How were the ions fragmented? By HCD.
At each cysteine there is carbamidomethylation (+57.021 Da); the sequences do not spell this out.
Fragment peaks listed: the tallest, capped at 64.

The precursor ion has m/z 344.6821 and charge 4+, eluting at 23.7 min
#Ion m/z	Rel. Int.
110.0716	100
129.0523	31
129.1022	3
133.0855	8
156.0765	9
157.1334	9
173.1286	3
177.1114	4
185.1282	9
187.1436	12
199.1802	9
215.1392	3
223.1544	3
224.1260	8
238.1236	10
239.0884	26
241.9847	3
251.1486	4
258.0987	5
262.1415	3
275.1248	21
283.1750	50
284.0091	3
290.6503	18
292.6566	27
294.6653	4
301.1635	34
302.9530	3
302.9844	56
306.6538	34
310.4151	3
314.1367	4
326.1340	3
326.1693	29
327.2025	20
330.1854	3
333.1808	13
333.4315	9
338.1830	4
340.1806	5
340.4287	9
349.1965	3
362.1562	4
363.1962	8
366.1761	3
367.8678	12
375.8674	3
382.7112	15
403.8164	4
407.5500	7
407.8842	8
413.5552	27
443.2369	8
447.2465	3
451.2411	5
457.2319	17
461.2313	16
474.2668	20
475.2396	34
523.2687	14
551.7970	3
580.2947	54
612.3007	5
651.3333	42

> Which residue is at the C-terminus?
Histidine, written H.

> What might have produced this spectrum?
HHSIHLAGGGRPH
Chance of being right: 0.99

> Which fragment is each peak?
110.07 = Imm-H, 156.08 = y1+, 157.13 = int LA-CO, 185.13 = int LA, 223.15 = int IH-CO, 238.12 = b4++, 251.15 = int IH, 262.14 = y5++, 275.12 = b2+, 290.65 = y6++, 301.16 = y9+++, 306.65 = b5++, 310.42 = y12++++, 326.17 = y7++, 338.18 = int HSI, 340.18 = precursor-H2O++++, 340.43 = precursor-NH3++++, 362.16 = b3+, 363.20 = b6++, 367.87 = y11+++, 382.71 = y8++, 407.55 = b12+++, 407.88 = b12+++ isotope, 413.56 = y12+++, 447.25 = a4+, 451.24 = y9++, 457.23 = b4-H2O+, 475.24 = b4+, 523.27 = y5+, 580.29 = y6+, 612.30 = b5+, 651.33 = y7+